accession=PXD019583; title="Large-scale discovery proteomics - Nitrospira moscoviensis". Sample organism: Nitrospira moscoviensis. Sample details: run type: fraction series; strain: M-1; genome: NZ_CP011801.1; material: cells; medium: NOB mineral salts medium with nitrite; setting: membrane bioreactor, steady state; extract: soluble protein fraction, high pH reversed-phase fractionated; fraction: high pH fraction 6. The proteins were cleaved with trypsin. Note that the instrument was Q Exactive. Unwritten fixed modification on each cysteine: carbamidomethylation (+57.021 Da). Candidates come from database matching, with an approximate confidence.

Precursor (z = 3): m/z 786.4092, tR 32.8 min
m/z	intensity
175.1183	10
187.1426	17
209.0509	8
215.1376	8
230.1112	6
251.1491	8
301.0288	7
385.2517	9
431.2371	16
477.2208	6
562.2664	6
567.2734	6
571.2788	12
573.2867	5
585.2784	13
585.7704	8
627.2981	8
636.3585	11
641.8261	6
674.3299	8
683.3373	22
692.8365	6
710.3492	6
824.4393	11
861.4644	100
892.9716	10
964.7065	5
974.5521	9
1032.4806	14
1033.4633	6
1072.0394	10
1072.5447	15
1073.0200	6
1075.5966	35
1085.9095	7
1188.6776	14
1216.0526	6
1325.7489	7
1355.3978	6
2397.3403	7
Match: LTTQEHGQHHLTIPQHNPLR
Posterior probability: 99%
Calculated mass: 2356.2149 Da; Error: -3.9 ppm; Bonds covered: 11 of 19; Protein: YcfA family protein (NITMOv2_3350, A0A0K2GGJ1); Residues: 33-52; Protein's organism: Nitrospira moscoviensis; Order taken from the database: L1-T2, T3-E5, G7-H9, P14-Q15, H16-N17, P18-L19
Matched peaks: [(175.12, "y1"), (385.25, "y3"), (636.36, "y5"), (861.46, "y7"), (431.24, "y7 2+"), (974.55, "y8"), (1075.60, "y9"), (1188.68, "y10"), (1325.75, "y11"), (824.44, "y14 2+"), (892.97, "y15 2+"), (1072.04, "y18 2+"), (215.14, "b2"), (573.29, "b5"), (710.35, "b6"), (1032.48, "b9"), (585.28, "b10 2+"), (641.83, "b11 2+"), (683.34, "b12-H2O 2+"), (187.14, "a2"), (230.11, "internal TQ"), (251.15, "internal HL"), (477.22, "internal PQHN"), (1072.54, "y18 2+ 13C")]